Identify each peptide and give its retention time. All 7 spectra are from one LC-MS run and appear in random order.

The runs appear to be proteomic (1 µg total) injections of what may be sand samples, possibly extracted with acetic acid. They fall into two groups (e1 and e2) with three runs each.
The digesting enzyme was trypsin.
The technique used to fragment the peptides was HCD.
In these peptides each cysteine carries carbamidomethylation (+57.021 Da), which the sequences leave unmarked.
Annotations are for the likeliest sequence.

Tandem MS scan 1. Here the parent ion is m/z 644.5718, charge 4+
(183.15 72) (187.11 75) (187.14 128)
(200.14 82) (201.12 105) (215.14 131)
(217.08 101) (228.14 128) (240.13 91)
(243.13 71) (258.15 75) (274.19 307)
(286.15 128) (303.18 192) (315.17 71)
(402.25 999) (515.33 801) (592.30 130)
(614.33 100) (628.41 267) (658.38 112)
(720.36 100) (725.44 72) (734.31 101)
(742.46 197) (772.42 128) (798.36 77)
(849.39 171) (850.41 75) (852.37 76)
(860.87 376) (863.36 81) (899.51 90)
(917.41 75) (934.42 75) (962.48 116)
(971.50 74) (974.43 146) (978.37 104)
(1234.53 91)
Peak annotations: y2 (303.18) | y3 (402.25) | y4 (515.33) | y5 (628.41) | y6 (742.46) | b2 (258.15) | b6 (734.31) | b7 (863.36) | b8 (978.37) | b10 (1234.53) | b14(2+) (860.87) | b15(2+) (917.41) | b16(2+) (974.43) | y2-17 (286.15) | b2-18 (240.13) | internal LN-28 (200.14) | internal LE-28 (215.14) | internal SE (217.08) | internal LN (228.14) | internal LE (243.13)
Ranked matches:
1) KEEMSEEDQKLEEDLNLLVQR (confident)
Elution time: 63.3 minutes

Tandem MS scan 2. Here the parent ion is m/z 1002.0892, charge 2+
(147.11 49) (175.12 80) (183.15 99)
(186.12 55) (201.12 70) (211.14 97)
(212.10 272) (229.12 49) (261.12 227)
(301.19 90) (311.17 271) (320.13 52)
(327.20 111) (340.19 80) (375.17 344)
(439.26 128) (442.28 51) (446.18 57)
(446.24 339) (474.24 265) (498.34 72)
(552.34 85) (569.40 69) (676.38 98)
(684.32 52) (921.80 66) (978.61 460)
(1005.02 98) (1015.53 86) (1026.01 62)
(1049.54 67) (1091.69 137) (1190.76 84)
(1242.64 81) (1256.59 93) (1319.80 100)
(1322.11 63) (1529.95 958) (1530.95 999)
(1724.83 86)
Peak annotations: y1 (175.12) | y4 (498.34) | y9 (978.61) | y10 (1091.69) | y11 (1190.76) | y12 (1319.80) | y14 (1529.95) | b2 (261.12) | b3 (375.17) | b4 (474.24) | a4 (446.24) | internal PI-28 (183.15) | internal EV-28 (201.12) | internal PI (211.14) | internal PN (212.10) | internal EV (229.12) | internal PNV (311.17) | internal PIE (340.19) | internal VPIE (439.26) | internal PIEVL (552.34) | y14 iso1 (1530.95)
Ranked matches:
1) YPNVPIEVLPLAAQPLLR (confident)
Elution time: 78.7 minutes

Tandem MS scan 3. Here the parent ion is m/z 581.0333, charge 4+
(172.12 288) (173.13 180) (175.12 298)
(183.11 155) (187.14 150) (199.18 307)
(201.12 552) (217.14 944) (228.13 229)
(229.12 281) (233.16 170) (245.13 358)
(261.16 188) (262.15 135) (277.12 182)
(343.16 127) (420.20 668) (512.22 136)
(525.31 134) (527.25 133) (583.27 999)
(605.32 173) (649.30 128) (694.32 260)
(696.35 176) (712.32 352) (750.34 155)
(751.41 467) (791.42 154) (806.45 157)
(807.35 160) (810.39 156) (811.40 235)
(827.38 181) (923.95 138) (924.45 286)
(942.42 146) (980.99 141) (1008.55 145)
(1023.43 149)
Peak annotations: y1 (175.12) | y4 (420.20) | y5 (583.27) | y6 (696.35) | y7 (827.38) | y8 (942.42) | b5 (512.22) | b7 (712.32) | b8 (811.40) | b10(2+) (527.25) | b7-18 (694.32) | internal NID (343.16)
Ranked matches:
1) TEHGSTVVQNVNIDMIYGGMR (confident)
Elution time: 55.9 minutes

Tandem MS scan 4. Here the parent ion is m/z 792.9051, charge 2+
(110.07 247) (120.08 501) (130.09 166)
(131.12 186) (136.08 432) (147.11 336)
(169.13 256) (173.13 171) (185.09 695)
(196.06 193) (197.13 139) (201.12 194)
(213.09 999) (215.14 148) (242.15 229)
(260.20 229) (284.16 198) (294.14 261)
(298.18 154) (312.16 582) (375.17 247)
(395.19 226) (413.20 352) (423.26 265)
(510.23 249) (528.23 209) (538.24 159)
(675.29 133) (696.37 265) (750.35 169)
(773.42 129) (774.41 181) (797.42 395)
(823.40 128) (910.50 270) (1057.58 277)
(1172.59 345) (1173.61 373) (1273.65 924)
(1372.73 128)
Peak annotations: y1 (147.11) | y2 (260.20) | y3 (423.26) | y5 (696.37) | y6 (797.42) | y7 (910.50) | y8 (1057.58) | y9 (1172.59) | y10 (1273.65) | y11 (1372.73) | b2 (213.09) | b3 (312.16) | b4 (413.20) | b5 (528.23) | b6 (675.29) | y1-17 (130.09) | b3-18 (294.14) | b4-18 (395.19) | b5-18 (510.23) | a2 (185.09) | a3 (284.16) | internal PV-28 (169.13) | internal VT-28 (173.13) | internal PV (197.13) | internal VT (201.12) | internal LT (215.14) | internal PVT (298.18) | internal LTC (375.17) | internal TCLY (538.24) | imm F (120.08) | imm Y (136.08) | y9 iso1 (1173.61)
Ranked matches:
1) DPVTDFLTCLYIK (confident)
Elution time: 91.5 minutes

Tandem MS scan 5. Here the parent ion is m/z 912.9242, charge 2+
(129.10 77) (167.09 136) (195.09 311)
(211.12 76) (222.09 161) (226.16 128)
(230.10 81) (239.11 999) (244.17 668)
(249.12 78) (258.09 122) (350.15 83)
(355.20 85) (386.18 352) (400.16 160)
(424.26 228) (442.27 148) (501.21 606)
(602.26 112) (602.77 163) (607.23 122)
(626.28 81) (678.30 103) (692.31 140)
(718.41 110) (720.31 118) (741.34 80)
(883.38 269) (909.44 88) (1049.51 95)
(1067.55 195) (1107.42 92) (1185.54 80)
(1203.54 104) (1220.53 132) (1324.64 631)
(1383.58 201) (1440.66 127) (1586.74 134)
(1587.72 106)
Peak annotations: y2 (244.17) | y4 (442.27) | y6 (718.41) | y9 (1067.55) | y11 (1324.64) | y13 (1586.74) | b2 (239.11) | b3 (386.18) | b4 (501.21) | b9 (1107.42) | b10 (1220.53) | b11 (1383.58) | y1-18 (129.10) | y2-18 (226.16) | y4-18 (424.26) | a2 (211.12) | internal PC-28 (230.10) | internal PC (258.09) | internal PHD (350.15) | internal HFD (400.16) | internal PCPHD (607.23) | internal PCPHDL (720.31)
Ranked matches:
1) THFDPCPHDLYPTPK (confident)
Elution time: 32.9 minutes

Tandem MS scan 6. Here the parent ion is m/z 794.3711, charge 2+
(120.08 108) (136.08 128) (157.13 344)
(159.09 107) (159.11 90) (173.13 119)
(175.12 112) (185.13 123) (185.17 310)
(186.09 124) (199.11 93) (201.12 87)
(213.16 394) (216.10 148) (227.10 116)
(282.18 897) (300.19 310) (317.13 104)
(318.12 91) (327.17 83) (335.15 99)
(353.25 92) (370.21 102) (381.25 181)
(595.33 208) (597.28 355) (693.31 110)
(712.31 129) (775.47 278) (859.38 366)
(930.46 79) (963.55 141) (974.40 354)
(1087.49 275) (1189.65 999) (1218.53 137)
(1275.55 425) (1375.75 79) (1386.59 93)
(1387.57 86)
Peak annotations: y1 (175.12) | y2 (335.15) | y4 (597.28) | y5 (712.31) | y6 (859.38) | y7 (974.40) | y8 (1087.49) | y9 (1218.53) | y10 (1275.55) | b2 (185.13) | b4 (370.21) | y2-17 (318.12) | y11-17 (1386.59) | y11-18(2+) (693.31) | a2 (157.13) | internal QGM (317.13) | imm F (120.08) | imm Y (136.08)
Ranked matches:
1) AIQGMLDFDYVCR (confident)
Probably mixed in: VLSVPESTPFTAVLK, charge 2, m/z 794.45; its peaks: b2 (213.16) | b3 (300.19) | y7 (775.47) | y9 (963.55) | y11 (1189.65) | y13 (1375.75)
Elution time: 61.8 minutes

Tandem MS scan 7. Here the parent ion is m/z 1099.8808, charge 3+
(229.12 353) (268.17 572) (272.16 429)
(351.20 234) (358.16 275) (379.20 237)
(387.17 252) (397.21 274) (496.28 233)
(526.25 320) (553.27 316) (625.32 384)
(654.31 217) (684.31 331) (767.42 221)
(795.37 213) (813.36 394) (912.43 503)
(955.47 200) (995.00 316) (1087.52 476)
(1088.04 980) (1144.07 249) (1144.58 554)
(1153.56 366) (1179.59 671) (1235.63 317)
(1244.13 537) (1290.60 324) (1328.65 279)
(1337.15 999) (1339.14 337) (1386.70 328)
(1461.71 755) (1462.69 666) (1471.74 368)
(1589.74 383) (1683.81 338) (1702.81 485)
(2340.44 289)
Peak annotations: y4 (553.27) | y5 (684.31) | y6 (813.36) | y7 (912.43) | y9 (1153.56) | y12 (1461.71) | y13 (1589.74) | y13(2+) (795.37) | y14 (1702.81) | y19(2+) (1087.52) | y20(2+) (1144.07) | y21(2+) (1179.59) | y22(2+) (1244.13) | y23(2+) (1337.15) | y24(2+) (1386.70) | b2 (229.12) | b3 (358.16) | b5 (526.25) | b6 (625.32) | y22-17(2+) (1235.63) | y23-17(2+) (1328.65) | internal PAV (268.17) | internal WEA (387.17) | internal EPAV (397.21)
Ranked matches:
1) LDEPAVWEALGETALLQGNHQIVEMSYQR (confident)
Elution time: 86.2 minutes